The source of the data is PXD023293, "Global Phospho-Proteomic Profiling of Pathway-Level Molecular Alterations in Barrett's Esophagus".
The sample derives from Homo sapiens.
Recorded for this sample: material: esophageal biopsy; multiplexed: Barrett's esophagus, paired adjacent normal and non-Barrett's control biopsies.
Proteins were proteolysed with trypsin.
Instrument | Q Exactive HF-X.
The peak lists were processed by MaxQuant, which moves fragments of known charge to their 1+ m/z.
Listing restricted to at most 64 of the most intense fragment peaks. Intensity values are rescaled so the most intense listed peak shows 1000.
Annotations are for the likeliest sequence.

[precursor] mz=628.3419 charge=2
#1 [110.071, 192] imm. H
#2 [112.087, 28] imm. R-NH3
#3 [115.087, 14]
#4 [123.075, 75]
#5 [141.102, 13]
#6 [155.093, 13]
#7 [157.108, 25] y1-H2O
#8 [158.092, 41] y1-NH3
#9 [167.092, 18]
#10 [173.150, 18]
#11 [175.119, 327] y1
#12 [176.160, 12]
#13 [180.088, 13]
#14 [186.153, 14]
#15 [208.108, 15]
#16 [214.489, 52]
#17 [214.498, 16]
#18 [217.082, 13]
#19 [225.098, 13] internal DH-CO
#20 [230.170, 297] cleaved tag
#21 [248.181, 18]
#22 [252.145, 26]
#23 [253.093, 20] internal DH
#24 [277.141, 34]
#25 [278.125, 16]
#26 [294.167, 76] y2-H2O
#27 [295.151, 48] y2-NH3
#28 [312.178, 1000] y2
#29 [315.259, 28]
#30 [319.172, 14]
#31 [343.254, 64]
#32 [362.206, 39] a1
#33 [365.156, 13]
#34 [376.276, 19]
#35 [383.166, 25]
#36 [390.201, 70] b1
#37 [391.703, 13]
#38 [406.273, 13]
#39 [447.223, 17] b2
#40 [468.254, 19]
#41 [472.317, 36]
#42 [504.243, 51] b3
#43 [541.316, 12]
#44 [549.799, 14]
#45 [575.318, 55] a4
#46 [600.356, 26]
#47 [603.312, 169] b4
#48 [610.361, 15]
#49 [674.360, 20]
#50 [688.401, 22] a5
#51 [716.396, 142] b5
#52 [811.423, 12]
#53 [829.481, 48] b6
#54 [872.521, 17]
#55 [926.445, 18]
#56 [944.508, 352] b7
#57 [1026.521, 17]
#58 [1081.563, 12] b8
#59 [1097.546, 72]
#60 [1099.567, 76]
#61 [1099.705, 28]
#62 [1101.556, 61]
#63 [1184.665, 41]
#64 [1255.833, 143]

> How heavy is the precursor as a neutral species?
1254.669 Da, where the mass equals 2 times (m/z − 1.00728).

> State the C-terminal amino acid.
Arginine (R)

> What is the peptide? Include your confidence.
(+229.16)-C(+57.02)GGVLIDHR
Confidence: near certain

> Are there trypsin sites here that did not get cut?
Missed sites: 0.

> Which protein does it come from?
Kallikrein-12 (KLK12, Q9UKR0), residues 47 to 55.